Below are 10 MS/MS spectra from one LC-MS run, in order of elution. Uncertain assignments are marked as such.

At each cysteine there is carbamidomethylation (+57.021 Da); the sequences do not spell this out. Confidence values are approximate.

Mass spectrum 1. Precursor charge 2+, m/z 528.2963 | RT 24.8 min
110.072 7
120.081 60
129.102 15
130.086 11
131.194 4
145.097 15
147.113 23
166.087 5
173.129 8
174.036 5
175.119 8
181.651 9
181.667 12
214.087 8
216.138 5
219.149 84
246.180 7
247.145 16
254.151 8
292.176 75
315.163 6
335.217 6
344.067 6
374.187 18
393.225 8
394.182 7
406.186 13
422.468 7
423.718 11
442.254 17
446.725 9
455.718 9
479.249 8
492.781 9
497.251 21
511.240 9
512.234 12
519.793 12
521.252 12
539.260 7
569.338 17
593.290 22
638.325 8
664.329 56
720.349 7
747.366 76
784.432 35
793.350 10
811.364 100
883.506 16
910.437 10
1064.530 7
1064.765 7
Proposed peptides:
#1 ATVSQHSVVK: 99%
Species: Mycobacterium tuberculosis
Peak identities:
110.07 imm(H)
129.10 y1-H2O
130.09 y1-NH3
145.10 a2
147.11 y1
246.18 y2
254.15 b3-H2O
442.25 y8 2+
446.73 b9-NH3 2+
492.78 y9 2+
569.34 y5
784.43 y7
883.51 y8
Likely co-fragmented peptide: FVM[Oxidation]ANSSASK [z=2] - b2 247.15, b3 394.18, y5 479.25, y6 593.29, y7 664.33, y8 811.36

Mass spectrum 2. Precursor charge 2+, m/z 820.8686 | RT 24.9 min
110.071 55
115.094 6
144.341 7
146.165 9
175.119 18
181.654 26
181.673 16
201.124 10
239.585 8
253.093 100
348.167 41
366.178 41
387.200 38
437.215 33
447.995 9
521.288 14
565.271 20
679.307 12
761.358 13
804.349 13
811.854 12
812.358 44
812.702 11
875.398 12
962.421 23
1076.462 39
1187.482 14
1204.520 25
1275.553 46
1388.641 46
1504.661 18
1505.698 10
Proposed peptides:
#1 HDLAQNSNSASEPDR: 99%
Species: Mycobacterium tuberculosis
Peak identities:
110.07 imm(H)
175.12 y1
253.09 b2
348.17 b3-H2O
366.18 b3
387.20 y3
437.22 b4
565.27 b5
811.85 prec-H2O 2+
812.36 prec-NH3 2+
962.42 y9
1076.46 y10
1187.48 y11-NH3
1204.52 y11
1275.55 y12
1388.64 y13

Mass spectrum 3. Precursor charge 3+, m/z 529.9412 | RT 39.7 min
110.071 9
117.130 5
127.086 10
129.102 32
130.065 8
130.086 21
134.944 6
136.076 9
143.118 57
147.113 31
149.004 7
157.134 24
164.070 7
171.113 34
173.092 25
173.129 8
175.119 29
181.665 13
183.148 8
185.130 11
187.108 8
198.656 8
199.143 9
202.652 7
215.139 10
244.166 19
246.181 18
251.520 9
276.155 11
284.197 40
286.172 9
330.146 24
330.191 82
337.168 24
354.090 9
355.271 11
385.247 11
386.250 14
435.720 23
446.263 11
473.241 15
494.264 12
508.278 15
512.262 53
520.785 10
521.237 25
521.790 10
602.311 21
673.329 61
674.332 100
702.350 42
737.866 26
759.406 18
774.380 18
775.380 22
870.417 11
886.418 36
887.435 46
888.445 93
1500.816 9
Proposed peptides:
#1 LAAESTPDTNGISRR: 90%
Species: Mycobacterium tuberculosis
Peak identities:
157.13 a2
175.12 y1
185.13 b2
286.17 y5-NH3 2+
602.31 y11 2+
702.35 y13 2+
737.87 y14 2+
886.42 b9

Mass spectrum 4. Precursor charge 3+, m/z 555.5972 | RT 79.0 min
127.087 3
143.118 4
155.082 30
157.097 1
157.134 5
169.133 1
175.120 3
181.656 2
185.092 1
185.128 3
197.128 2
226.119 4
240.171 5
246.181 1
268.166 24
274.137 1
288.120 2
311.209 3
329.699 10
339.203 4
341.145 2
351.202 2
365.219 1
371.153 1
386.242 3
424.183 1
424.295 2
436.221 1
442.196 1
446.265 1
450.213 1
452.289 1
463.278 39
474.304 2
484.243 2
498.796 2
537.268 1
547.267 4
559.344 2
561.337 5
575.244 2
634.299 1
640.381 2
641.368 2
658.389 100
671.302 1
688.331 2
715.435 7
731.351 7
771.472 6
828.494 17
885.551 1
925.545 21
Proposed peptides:
#1 APYENLM[Oxidation]VPSPSMGR: 90%
Species: Mycobacterium tuberculosis
Peak identities:
175.12 y1
274.14 y5 2+
450.21 y4
547.27 y5
575.24 b5
634.30 y6
671.30 b6-NH3
688.33 b6
731.35 y7
Likely co-fragmented peptide: IAPGLPSSVIR [z=2] - b2 185.13, b4 339.20, b5 452.29, y4 474.30, y5 561.34, y6 658.39, y7 771.47, y8 828.49, y9 925.55

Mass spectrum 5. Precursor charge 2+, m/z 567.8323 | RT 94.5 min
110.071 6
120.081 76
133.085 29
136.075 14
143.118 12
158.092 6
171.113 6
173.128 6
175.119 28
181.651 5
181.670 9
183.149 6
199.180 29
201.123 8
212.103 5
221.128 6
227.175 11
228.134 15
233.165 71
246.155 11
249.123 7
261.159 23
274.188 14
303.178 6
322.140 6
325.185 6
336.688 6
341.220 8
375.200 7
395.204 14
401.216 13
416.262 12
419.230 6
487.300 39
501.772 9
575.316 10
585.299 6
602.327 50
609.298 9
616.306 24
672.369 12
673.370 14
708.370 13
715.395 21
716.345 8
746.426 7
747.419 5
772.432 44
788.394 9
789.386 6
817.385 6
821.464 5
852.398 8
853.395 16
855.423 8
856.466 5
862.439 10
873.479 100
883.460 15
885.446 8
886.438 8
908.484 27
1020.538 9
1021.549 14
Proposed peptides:
#1 LLSLVVDGYR: 99%
Species: Mycobacterium tuberculosis
Peak identities:
136.08 imm(Y)
158.09 y1-NH3
175.12 y1
199.18 a2
227.18 b2
395.20 y3
609.30 y5
708.37 y6
908.48 y8
Likely co-fragmented peptide: LFTGIDALAGR [z=2] - b2 261.16, y3 303.18, y4 416.26, b4 419.23, y5 487.30, y6 602.33, y8 772.43, y9 873.48

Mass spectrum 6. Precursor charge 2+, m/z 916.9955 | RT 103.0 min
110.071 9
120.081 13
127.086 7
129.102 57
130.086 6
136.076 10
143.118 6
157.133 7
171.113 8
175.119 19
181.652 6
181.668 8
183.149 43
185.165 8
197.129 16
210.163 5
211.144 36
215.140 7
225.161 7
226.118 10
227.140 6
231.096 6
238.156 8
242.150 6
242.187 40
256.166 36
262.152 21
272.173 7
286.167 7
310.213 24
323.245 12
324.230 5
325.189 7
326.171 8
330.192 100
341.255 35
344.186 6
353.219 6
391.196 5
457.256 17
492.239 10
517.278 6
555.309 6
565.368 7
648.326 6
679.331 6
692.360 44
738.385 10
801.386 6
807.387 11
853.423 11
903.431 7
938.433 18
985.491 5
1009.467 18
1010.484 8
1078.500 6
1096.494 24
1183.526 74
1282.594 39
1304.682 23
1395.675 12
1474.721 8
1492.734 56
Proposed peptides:
#1 LKVPLVSSAMDTVTESR: 99%
Species: Mycobacterium tuberculosis
Peak identities:
175.12 y1
183.15 internal PL-CO
197.13 internal VP
211.14 internal PL
225.16 b2-NH3
231.10 internal TE
242.19 b2
262.15 y2
310.21 internal VPL
323.25 b3-H2O
324.23 b3-NH3
341.26 b3
391.20 y3
492.24 y4
692.36 y6
807.39 y7
938.43 y8
1009.47 y9
1096.49 y10
1183.53 y11
1282.59 y12
1395.68 y13
1474.72 y14-H2O
1492.73 y14

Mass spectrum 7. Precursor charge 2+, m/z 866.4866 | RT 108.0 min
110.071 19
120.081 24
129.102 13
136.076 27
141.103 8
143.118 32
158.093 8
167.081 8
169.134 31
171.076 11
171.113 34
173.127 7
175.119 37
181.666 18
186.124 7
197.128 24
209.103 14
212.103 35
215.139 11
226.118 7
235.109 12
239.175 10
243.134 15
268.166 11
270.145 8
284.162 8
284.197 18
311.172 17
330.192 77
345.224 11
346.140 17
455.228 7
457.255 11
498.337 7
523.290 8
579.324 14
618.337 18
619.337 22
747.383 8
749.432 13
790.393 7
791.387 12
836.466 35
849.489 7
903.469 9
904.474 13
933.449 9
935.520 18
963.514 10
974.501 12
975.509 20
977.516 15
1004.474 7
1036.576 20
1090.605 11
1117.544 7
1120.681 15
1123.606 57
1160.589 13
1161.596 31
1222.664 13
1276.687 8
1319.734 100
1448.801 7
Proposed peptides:
#1 AVLEPVSTVSGILGYAR: 99%
Species: Mycobacterium tuberculosis
Peak identities:
136.08 imm(Y)
143.12 a2
158.09 y1-NH3
171.11 b2
175.12 y1
284.16 internal PVS
284.20 b3
579.32 y5
749.43 y7
836.47 y8
935.52 y9
1036.58 y10
1123.61 y11
1222.66 y12
1319.73 y13
Likely co-fragmented peptide: TSAPNVWALGDVASWR [z=2] - y5 618.34, y8 903.47, y9 974.50, y10 1160.59

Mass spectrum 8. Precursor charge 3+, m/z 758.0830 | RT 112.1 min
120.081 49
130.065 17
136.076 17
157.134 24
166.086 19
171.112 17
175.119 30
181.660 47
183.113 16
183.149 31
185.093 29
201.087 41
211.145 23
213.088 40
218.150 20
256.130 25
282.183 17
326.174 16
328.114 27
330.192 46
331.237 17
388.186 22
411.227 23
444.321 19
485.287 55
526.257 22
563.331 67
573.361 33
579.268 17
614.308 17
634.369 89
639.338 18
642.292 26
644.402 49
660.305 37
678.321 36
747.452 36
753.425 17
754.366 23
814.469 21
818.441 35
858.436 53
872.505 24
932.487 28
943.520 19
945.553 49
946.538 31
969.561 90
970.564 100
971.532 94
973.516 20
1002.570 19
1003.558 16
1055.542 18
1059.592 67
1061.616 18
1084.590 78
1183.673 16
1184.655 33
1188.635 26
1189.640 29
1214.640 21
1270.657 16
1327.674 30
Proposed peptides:
#1 ALSDRTDVLLEGGPTLAGAFLR: 99%
Species: Mycobacterium tuberculosis
Peak identities:
120.08 imm(F)
157.13 a2
175.12 y1
256.13 internal GPT
526.26 b5-NH3
563.33 y5
634.37 y6
747.45 y7
858.44 b8
943.52 y18 2+
945.55 y9
971.53 b9
1002.57 y10
1059.59 y11
1084.59 b10
1188.64 y12
1189.64 y12 isotope
1270.66 b12
1327.67 b13
Likely co-fragmented peptide: TTAVM[Oxidation]SAPLAEVDPDIAELLAK [z=3] - y2 218.15, y4 444.32, y5 573.36, y6 644.40, y8 872.51, y9 969.56

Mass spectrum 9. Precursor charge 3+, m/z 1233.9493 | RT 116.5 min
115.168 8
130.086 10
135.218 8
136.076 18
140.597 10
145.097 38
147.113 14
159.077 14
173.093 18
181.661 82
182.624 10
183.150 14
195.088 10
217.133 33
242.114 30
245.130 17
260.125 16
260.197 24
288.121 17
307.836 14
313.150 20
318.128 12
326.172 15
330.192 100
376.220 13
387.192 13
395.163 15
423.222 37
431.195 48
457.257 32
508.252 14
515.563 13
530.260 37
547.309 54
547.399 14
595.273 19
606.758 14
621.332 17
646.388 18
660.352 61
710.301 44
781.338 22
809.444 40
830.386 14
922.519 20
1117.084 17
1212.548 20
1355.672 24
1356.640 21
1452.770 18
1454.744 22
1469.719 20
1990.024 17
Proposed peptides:
#1 TASASTTDLLAEHGLPPIDGDDAPFGEVIYVSAELK: 60%
Peak identities:
130.09 y1-NH3
136.08 imm(Y)
145.10 a2
147.11 y1
173.09 b2
242.11 b3-H2O
260.13 b3
260.20 y2
288.12 internal SAE
313.15 b4-H2O
318.13 internal TTD
326.17 internal PID
423.22 internal PPID
431.20 internal DAPF
530.26 internal PFGEV
547.31 y5
595.27 internal PPIDGD
646.39 y6
809.44 y7
830.39 b9-H2O
922.52 y8

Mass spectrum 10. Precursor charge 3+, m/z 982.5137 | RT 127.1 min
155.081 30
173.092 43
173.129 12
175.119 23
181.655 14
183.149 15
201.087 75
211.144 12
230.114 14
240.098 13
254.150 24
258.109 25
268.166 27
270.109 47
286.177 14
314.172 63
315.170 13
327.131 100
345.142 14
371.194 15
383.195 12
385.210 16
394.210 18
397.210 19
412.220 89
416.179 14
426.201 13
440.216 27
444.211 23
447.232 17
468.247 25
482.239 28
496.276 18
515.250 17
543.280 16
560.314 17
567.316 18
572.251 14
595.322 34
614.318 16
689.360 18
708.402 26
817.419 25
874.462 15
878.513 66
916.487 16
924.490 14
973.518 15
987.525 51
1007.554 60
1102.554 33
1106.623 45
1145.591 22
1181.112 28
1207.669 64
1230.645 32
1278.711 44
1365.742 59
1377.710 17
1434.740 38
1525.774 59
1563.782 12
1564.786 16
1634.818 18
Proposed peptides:
#1 AELATVAGATDVVLAEGFKDAVQELTNGR: 99%
Species: Mycobacterium tuberculosis
Peak identities:
173.09 a2
175.12 y1
201.09 b2
230.11 internal GAT
240.10 internal AEG-H2O
258.11 internal AEG
286.18 a3
314.17 b3
345.14 internal GATD
371.19 internal QEL
385.21 b4
447.23 y4
468.25 b5-H2O
560.31 y5
567.32 b6-H2O
689.36 y6
817.42 y7
874.46 y16 2+
916.49 y8
973.52 y18 2+
987.53 y9
1102.55 y10
1145.59 y22 2+
1181.11 y23 2+
1230.65 y11
1377.71 y12
1434.74 y13
1563.78 y14
1564.79 y14 isotope
1634.82 y15

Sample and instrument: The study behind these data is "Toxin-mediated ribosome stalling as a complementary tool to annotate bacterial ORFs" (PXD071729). The origin of the sample is Mycobacterium tuberculosis H37Rv. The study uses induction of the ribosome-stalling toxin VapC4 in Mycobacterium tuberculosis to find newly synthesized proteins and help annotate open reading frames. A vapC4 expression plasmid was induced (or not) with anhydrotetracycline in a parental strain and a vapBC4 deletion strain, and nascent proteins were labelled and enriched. The digestion used trypsin. Measurements were performed with Orbitrap Eclipse as the instrument.